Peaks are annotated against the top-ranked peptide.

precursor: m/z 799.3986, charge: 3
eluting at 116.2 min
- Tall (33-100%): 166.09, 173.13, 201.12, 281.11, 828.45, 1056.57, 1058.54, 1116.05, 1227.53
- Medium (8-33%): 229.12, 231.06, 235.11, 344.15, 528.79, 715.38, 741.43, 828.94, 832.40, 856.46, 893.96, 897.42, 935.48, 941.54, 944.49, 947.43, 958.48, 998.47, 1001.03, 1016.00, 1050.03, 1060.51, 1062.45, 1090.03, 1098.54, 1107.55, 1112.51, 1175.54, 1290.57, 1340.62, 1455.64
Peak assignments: y1 166.09; y2 281.11; y7 897.42; y8 998.47; y9 1112.51; y10 1227.53; y11 1340.62; y12 1455.64; y19 2+ 1098.54; b2 201.12; b7 715.38; b8 828.45; b9 941.54; b10 1056.57; b10 2+ 528.79; b16 2+ 893.96; b17 2+ 944.49; b18 2+ 1001.03; b19 2+ 1058.54; b20 2+ 1116.05; y14-H2O 2+ 832.40; y19-NH3 2+ 1090.03; b17-H2O 2+ 935.48; b19-NH3 2+ 1050.03; b20-NH3 2+ 1107.55; a2 173.13; internal-LD 229.12; internal-DD 231.06; internal-DID 344.15
Match: TVGNNKTLLDIDNTRMTLDDF - 99%
PTMs: none
Elemental formula: C101H166N28O37S
Calculated monoisotopic mass: 2395.1689 Da
Precursor error: +2.1 ppm
Cleavages seen: 14 of 20
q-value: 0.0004
Taxon: Homo sapiens
Observed mass: 2395.174 Da
Stretches of unproven order: T1-V2, G3-T7, R15-M16

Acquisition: Sample from Homo sapiens. Sample conditions: method: Orbitrap Fusion Lumos, chymotrypsin digest, EThcD. Peptides were generated by digestion with chymotrypsin. Peptide fragmentation: HCD.